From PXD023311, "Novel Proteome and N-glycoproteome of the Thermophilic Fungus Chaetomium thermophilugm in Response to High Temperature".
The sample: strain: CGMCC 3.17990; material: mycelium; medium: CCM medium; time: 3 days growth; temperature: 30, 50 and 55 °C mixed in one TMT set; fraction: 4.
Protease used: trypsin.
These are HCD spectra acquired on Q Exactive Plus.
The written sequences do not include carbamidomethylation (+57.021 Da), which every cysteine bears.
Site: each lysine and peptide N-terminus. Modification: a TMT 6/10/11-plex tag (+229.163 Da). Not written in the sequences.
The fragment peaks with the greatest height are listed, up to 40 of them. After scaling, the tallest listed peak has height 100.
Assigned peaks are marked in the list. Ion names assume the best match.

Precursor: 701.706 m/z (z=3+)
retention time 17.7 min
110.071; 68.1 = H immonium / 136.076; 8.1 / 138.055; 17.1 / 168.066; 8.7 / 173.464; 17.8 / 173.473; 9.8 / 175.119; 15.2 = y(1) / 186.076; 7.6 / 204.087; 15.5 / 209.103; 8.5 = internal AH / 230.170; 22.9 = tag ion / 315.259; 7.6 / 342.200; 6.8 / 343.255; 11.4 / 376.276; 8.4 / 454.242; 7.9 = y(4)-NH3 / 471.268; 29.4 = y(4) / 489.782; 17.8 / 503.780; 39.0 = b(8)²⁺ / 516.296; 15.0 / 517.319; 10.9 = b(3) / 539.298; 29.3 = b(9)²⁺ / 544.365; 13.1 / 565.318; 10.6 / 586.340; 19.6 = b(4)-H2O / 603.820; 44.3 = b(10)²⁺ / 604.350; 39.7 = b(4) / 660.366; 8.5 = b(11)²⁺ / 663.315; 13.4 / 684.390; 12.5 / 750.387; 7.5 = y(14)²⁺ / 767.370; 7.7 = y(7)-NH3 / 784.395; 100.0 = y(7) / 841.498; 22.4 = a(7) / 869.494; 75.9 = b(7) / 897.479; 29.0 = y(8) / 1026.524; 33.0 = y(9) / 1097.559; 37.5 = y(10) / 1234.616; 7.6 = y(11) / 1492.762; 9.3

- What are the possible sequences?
  SVTSPPAHAELPSEPAQR
Confidence: almost certain, 99%

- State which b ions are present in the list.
  b3, b4, b7, b8, b9, b10 and b11.